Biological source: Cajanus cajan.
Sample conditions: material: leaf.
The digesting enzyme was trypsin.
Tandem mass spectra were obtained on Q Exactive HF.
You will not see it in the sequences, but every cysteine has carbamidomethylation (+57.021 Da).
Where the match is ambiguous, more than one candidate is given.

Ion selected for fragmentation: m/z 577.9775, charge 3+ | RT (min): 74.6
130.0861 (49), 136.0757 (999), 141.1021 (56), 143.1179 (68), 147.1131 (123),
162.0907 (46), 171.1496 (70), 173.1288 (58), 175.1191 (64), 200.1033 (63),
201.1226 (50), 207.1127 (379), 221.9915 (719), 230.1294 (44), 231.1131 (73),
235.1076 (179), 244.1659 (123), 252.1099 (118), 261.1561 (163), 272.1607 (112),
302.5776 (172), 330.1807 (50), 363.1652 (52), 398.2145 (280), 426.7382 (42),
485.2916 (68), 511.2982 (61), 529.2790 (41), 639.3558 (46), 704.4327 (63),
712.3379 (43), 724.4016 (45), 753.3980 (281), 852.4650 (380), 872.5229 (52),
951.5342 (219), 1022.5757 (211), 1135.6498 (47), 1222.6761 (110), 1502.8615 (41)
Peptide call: YAQFSLAVVNQIHNK
Probability: 0.99
Mods: none
Chemical formula: C79H122N22O22
Monoisotopic mass: 1730.9104 Da
Intensity explained: 69%
Bonds covered: 13 of 14
Residues the ladder does not order: Y1-A2
Labelled peaks: y1 = 147.1131, y2 = 261.1561, y3 = 398.2145, y4 = 511.2982, y5 = 639.3558, y6 = 753.3980, y7 = 852.4650, y7(2+) = 426.7382, y8 = 951.5342, y9 = 1022.5757, y10 = 1135.6498, y11 = 1222.6761, b2 = 235.1076, b3 = 363.1652, y1-NH3 = 130.0861, a2 = 207.1127, int. SL-CO = 173.1288, int. AQ = 200.1033, int. SL = 201.1226, int. HN = 252.1099, int. SLA = 272.1607, Imm-Y = 136.0757